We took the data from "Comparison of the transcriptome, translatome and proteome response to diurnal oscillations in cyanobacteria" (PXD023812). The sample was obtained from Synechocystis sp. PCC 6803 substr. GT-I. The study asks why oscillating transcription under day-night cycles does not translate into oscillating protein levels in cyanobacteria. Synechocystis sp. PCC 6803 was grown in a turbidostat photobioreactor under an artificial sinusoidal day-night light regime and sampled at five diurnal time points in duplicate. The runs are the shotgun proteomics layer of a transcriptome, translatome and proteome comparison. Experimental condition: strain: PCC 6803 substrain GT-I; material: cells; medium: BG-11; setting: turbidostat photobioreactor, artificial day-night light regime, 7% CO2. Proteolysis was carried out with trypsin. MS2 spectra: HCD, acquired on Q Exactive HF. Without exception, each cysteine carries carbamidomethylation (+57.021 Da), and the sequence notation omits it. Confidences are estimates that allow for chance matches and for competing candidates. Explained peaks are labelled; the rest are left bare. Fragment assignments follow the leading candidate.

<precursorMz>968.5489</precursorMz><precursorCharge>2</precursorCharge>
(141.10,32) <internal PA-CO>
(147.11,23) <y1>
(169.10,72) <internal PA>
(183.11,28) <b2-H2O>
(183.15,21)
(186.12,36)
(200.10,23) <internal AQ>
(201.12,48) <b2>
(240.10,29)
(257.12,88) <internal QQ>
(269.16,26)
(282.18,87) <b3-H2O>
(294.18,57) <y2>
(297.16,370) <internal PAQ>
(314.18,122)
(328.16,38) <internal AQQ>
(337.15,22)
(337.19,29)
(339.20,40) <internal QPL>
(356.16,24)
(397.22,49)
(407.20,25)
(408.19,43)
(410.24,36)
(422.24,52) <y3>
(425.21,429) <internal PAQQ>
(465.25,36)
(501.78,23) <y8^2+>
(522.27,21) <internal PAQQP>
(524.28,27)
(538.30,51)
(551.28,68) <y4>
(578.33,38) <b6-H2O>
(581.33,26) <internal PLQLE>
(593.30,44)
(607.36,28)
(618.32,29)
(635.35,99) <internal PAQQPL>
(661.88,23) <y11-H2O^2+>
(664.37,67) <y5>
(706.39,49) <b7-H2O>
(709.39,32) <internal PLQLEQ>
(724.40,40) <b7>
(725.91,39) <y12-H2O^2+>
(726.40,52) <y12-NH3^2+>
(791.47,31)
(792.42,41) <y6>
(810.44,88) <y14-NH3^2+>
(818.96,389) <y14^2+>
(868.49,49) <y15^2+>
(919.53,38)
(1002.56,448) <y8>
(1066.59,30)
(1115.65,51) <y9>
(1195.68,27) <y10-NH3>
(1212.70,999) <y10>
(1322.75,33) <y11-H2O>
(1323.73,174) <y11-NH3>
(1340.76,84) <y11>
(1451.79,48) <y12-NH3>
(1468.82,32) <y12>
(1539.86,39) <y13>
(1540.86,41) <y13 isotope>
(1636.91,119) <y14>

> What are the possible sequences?
ISVPAQQPLPLQLEQFK
Reliability: confident, 99%